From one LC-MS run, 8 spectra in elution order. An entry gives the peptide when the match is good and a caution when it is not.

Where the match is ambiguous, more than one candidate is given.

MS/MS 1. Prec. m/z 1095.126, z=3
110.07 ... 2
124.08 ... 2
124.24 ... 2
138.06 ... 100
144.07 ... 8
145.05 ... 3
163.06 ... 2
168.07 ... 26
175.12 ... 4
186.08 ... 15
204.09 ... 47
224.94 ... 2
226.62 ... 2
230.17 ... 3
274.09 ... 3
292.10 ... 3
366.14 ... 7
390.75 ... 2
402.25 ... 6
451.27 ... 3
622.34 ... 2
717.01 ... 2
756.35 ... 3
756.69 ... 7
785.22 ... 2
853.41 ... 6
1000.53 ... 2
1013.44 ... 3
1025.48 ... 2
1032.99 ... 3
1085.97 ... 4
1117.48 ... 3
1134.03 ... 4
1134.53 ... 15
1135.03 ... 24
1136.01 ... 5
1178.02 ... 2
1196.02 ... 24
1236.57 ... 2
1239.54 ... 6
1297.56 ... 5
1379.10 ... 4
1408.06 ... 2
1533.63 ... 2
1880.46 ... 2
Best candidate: [TMTpro]-GPNC[Carbamidomethyl]SEPEC[Carbamidomethyl]PGNC[Carbamidomethyl]HLR carrying about 1095 Da of N-glycan of unsettled composition, probability 0.90
Labelled peaks:
m/z 138.06: ox HexNAc fragment
m/z 204.09: ox HexNAc
m/z 168.07: ox HexNAc-2H2O
m/z 1196.02: Y1^2
m/z 186.08: ox HexNAc-H2O
m/z 144.07: ox HexNAc fragment
m/z 366.14: ox HexHexNAc
m/z 1239.54: y10
m/z 853.41: y7
m/z 1297.56: Y2^2
m/z 175.12: y1
m/z 756.35: y6
m/z 1013.44: y8
m/z 110.07: imm. H

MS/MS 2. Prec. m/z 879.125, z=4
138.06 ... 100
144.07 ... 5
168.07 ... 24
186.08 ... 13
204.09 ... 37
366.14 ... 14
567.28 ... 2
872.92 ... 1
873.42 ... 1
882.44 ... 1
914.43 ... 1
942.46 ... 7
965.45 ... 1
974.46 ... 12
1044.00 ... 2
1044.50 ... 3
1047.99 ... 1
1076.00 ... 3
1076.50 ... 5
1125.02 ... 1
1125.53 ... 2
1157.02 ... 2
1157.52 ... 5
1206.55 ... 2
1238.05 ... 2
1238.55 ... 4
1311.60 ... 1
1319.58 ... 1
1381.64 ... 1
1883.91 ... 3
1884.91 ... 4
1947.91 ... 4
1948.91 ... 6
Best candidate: no reliable match

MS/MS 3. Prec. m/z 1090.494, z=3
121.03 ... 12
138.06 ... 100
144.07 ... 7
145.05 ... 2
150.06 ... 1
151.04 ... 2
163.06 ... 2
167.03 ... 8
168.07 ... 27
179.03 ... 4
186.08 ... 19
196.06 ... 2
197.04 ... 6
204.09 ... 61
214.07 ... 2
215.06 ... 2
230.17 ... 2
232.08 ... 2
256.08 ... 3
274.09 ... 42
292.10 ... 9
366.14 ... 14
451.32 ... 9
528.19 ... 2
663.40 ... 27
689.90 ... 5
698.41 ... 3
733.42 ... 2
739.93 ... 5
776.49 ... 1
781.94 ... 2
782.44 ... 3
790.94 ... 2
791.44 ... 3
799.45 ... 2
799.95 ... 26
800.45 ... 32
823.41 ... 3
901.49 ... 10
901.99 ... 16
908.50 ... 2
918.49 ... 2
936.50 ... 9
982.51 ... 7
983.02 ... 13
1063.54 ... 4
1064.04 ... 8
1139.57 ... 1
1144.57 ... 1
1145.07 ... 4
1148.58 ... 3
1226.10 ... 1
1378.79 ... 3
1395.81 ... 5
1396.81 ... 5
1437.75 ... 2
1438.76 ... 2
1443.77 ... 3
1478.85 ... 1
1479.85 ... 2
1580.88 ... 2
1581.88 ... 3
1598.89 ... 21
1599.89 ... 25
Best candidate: [TMTpro]-N[Glycan:HexNAc3Hex6NeuAc1]NSIPDK[TMTpro] isolated at M+1, probability 0.90
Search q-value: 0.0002; Protein: Lactadherin (MFGE8, Q08431)
Labelled peaks:
m/z 138.06: ox HexNAc fragment
m/z 204.09: ox HexNAc
m/z 274.09: ox NeuAc-H2O
m/z 800.45: Y1^2 13C
m/z 168.07: ox HexNAc-2H2O
m/z 663.40: y3
m/z 799.95: Y1^2
m/z 1599.89: Y1 13C
m/z 1598.89: Y1
m/z 186.08: ox HexNAc-H2O
m/z 901.99: Y2^2 13C
m/z 366.14: ox HexHexNAc
m/z 983.02: Y3^2 13C
m/z 901.49: Y2^2
m/z 292.10: ox NeuAc
m/z 451.32: y1
m/z 1064.04: Y4^2 13C
m/z 144.07: ox HexNAc fragment
m/z 982.51: Y3^2
m/z 1396.81: Y0 13C
m/z 1395.81: Y0
m/z 1063.54: Y4^2
m/z 1145.07: Y5^2 13C
m/z 698.41: Y0^2
m/z 733.42: b4
m/z 528.19: ox Hex2HexNAc
m/z 1144.57: Y5^2
m/z 776.49: y4

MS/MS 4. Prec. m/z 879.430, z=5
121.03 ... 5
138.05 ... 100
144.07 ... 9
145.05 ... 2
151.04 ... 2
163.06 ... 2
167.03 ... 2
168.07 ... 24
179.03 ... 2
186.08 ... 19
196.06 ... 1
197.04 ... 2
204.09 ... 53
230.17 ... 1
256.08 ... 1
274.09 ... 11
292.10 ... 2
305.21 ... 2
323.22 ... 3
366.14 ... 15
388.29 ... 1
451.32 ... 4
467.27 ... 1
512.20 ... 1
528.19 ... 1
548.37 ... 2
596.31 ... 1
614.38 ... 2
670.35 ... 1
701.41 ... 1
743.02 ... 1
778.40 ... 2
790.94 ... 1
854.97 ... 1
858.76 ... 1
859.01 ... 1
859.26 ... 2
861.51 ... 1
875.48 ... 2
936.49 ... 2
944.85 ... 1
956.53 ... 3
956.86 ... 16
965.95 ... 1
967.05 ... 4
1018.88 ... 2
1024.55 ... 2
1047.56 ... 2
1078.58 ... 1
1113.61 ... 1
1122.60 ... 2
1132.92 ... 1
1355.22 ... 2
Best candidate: [TMTpro]-NNSIPDK[TMTpro]QITASSSYK[TMTpro] carrying about 1728 Da of N-glycan of unsettled composition, probability 0.90
Labelled peaks:
m/z 138.05: ox HexNAc fragment
m/z 204.09: ox HexNAc
m/z 168.07: ox HexNAc-2H2O
m/z 186.08: ox HexNAc-H2O
m/z 956.86: Y1^3
m/z 366.14: ox HexHexNAc
m/z 144.07: ox HexNAc fragment
m/z 451.32: y1
m/z 967.05: y12^2
m/z 1024.55: Y2^3
m/z 305.21: tag ion
m/z 614.38: y2
m/z 1047.56: y7
m/z 875.48: y5
m/z 528.19: ox Hex2HexNAc
m/z 701.41: y3
m/z 512.20: ox HexHexNAcFuc
m/z 1078.58: Y3^3

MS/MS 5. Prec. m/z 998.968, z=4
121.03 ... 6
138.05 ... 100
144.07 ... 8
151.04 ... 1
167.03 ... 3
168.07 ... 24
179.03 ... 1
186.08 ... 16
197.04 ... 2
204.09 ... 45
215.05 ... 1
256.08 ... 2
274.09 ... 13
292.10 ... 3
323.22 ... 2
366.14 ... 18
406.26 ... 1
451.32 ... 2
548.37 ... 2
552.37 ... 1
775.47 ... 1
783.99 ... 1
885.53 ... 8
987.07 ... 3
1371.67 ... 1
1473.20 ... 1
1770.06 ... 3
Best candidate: [TMTpro]-TPLTANITK[TMTpro] plus an N-glycan near 2426 Da; its composition is open, probability 0.90
Labelled peaks:
m/z 138.05: ox HexNAc fragment
m/z 204.09: ox HexNAc
m/z 168.07: ox HexNAc-2H2O
m/z 366.14: ox HexHexNAc
m/z 186.08: ox HexNAc-H2O
m/z 885.53: Y1^2
m/z 144.07: ox HexNAc fragment
m/z 987.07: Y2^2
m/z 1770.06: Y1
m/z 451.32: y1
m/z 406.26: b1
m/z 783.99: Y0^2
m/z 552.37: y2

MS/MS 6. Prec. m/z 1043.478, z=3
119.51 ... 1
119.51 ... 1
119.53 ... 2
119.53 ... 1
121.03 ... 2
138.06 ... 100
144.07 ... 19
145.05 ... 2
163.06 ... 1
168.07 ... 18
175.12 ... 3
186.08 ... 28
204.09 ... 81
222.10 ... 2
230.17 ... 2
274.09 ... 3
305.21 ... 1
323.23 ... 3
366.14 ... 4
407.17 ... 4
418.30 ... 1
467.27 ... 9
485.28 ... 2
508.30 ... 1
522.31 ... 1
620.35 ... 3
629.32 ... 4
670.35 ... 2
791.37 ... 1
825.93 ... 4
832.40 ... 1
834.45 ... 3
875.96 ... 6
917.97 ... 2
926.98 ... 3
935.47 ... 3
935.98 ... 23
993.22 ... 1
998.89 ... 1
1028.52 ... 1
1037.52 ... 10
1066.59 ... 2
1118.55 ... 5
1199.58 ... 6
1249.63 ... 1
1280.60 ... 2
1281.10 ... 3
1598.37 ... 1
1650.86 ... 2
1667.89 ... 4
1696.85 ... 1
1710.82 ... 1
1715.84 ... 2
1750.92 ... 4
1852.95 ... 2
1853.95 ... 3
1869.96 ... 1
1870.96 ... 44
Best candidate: [TMTpro]-N[Glycan:HexNAc4Hex4]NTVWEFANIR, probability 0.90
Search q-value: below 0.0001; Protein: Olfactomedin-like protein 1 (OLFML1, Q6UWY5)
Labelled peaks:
m/z 138.06: ox HexNAc fragment
m/z 204.09: ox HexNAc
m/z 1870.96: Y1
m/z 186.08: ox HexNAc-H2O
m/z 935.98: Y1^2
m/z 144.07: ox HexNAc fragment
m/z 168.07: ox HexNAc-2H2O
m/z 1037.52: Y2^2
m/z 1199.58: Y4^2
m/z 1118.55: y9-NH3
m/z 1667.89: Y0
m/z 366.14: ox HexHexNAc
m/z 834.45: Y0^2
m/z 175.12: y1
m/z 1281.10: Y5^2 13C
m/z 935.47: y7
m/z 620.35: y5
m/z 1280.60: Y5^2
m/z 305.21: tag ion
m/z 1249.63: y10

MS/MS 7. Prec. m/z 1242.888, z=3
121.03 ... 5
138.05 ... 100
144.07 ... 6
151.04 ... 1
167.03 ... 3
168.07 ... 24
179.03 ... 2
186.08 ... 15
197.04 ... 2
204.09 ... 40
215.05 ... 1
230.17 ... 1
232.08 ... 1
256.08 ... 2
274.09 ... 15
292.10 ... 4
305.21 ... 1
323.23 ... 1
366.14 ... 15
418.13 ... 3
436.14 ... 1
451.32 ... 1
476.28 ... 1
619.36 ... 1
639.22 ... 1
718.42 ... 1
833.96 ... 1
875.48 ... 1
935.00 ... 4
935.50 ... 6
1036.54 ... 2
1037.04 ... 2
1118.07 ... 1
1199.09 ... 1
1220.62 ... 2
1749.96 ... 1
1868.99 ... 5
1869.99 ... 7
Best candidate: not identified

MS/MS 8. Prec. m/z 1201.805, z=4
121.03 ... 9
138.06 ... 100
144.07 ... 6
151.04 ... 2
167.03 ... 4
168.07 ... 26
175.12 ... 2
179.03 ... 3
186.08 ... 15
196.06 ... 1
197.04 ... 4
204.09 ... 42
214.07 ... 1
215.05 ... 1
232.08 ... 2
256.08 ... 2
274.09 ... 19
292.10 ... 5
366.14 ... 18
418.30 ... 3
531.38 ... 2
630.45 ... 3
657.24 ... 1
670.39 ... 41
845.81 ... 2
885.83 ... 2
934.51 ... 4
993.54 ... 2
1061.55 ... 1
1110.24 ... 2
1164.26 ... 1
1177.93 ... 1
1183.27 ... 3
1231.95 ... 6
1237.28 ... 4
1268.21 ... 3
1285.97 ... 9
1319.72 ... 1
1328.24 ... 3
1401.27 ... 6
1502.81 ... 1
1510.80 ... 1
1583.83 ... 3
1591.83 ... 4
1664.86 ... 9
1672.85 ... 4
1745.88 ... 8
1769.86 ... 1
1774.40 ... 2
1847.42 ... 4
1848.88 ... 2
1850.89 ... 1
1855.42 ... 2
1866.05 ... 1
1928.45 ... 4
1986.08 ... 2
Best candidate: [TMTpro]-IIVPLNNREN[Glycan:HexNAc4Hex5Fuc1NeuAc2]ISDPTSPLR isolated at M+1, probability 0.90
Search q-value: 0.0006; Protein: Immunoglobulin J chain (JCHAIN, P01591)
Labelled peaks:
m/z 138.06: ox HexNAc fragment
m/z 204.09: ox HexNAc
m/z 670.39: y6
m/z 168.07: ox HexNAc-2H2O
m/z 274.09: ox NeuAc-H2O
m/z 366.14: ox HexHexNAc
m/z 186.08: ox HexNAc-H2O
m/z 1401.27: Y1+Fuc^2
m/z 144.07: ox HexNAc fragment
m/z 292.10: ox NeuAc
m/z 934.51: Y1+Fuc^3
m/z 1591.83: Y4^2
m/z 1672.85: Y5^2
m/z 418.30: b1
m/z 630.45: b3
m/z 1328.24: Y1^2
m/z 531.38: b2
m/z 175.12: y1
m/z 885.83: Y1^3
m/z 1502.81: Y2+Fuc^2
m/z 1510.80: Y3^2
m/z 1061.55: Y4^3
m/z 657.24: ox HexHexNAcNeuAc

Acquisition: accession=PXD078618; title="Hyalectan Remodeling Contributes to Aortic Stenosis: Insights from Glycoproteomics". The origin of the sample is Homo sapiens. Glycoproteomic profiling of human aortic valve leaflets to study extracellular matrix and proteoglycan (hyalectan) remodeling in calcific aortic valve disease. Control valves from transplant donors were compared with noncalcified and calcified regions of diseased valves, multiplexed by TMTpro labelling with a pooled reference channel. Sample conditions: material: aortic valve leaflet; extract: guanidine HCl extract, glycopeptide enriched (HILIC-Z); multiplexed groups: control valve, noncalcified and calcified regions of diseased valve, pooled reference. Cleavage enzyme: trypsin. How were the spectra acquired? On Orbitrap Ascend, using HCD.